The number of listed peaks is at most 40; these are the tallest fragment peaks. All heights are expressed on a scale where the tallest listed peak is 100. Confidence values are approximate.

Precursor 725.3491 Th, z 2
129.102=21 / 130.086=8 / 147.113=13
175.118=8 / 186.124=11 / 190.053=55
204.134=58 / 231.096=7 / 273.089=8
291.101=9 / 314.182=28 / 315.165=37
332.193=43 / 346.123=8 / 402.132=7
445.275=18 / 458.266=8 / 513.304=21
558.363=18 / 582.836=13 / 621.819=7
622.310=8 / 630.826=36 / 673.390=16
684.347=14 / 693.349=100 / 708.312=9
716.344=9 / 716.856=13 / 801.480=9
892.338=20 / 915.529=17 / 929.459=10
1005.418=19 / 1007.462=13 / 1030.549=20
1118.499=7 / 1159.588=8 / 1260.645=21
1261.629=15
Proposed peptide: [+42.0106]-M[+15.9949]TEDNKDLIQGK
Confidence in the match: very strong
Formula: C59H100N16O24S | Mass error: +1.3 ppm | From protein: Protein disulfide-isomerase A3 (PDIA3, P30101) | Protein's organism: Homo sapiens | Observed mass: 1448.684 Da
Interpreted peaks:
  693.349 parent-CH4SO++
  204.134 y2
  190.053 b1
  332.193 y3
  315.165 y3-NH3
  630.826 y11++
  314.182 y3-H2O
  1260.645 y11
  129.102 y1-H2O
  1030.549 y9
  892.338 b7
  1005.418 b8
  445.275 y4
  558.363 y5
  915.529 y8
  673.390 y6
  147.113 y1
  186.124 y2-H2O
  716.344 parent-H2O++
  291.101 b2
  801.480 y7
  458.266 y8++
  346.123 int. TED
  130.086 y1-NH3
  622.310 y11-NH3++
  273.089 b2-H2O
  1159.588 y10
  621.819 y11-H2O++
  402.132 b3-H2O
  1118.499 b9
  231.096 int. TE

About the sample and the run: Sample organism: Homo sapiens. Fragmentation type: HCD.